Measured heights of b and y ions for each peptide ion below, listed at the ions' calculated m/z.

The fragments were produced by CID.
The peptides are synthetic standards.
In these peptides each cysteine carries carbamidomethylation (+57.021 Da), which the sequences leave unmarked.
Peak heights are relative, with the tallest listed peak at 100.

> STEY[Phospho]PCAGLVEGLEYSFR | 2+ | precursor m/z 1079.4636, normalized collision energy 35
1983.81=4 = b17
1840.80=2 = y15
1836.74=3 = b16
1749.71=9 = b15
1597.77=100 = y14
1586.64=15 = b14
1500.72=6 = y13
1457.60=15 = b13
1344.52=8 = b12
1340.68=13 = y12
1287.50=24 = b11
1269.65=39 = y11
1212.63=12 = y10
1158.45=30 = b10
1099.54=47 = y9
1059.39=23 = b9
1000.47=67 = y8
985.42=17 = y16²⁺
946.30=13 = b8
920.90=52 = y15²⁺
889.28=13 = b7
871.43=62 = y7
818.24=5 = b6
814.41=8 = y6
799.39=38 = y14²⁺
750.86=3 = y13²⁺
701.33=36 = y5
658.21=1 = b5
572.28=28 = y4
561.16=28 = b4
409.22=14 = y3
322.19=2 = y2

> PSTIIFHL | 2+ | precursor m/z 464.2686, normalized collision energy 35
830.48=22 = y7
796.44=15 = b7
743.45=50 = y6
659.38=13 = b6
642.40=30 = y5
529.31=56 = y4
512.31=13 = b5
416.23=30 = y3
415.74=4 = y7²⁺
399.22=40 = b4
398.72=100 = b7²⁺
372.23=2 = y6²⁺
321.70=8 = y5²⁺
286.14=8 = b3
269.16=18 = y2
185.09=16 = b2
132.10=1 = y1

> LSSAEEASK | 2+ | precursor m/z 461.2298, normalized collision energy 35
808.37=18 = y8
775.35=3 = b8
721.34=100 = y7
688.31=4 = b7
634.30=13 = y6
617.28=3 = b6
563.27=13 = y5
488.24=4 = b5
434.22=15 = y4
404.69=3 = y8²⁺
361.17=11 = y7²⁺
359.19=3 = b4
305.18=3 = y3
288.16=3 = b3
234.14=5 = y2
201.12=30 = b2
147.11=3 = y1

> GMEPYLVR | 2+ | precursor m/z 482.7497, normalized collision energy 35
790.38=6 = b7
776.43=30 = y6
691.31=4 = b6
647.39=100 = y5
578.23=1 = b5
550.33=2 = y4
454.24=2 = y7²⁺
388.72=30 = y6²⁺
387.27=2 = y3
324.20=5 = y5²⁺
318.11=37 = b3
275.67=2 = y4²⁺
274.19=9 = y2
189.07=23 = b2
175.12=7 = y1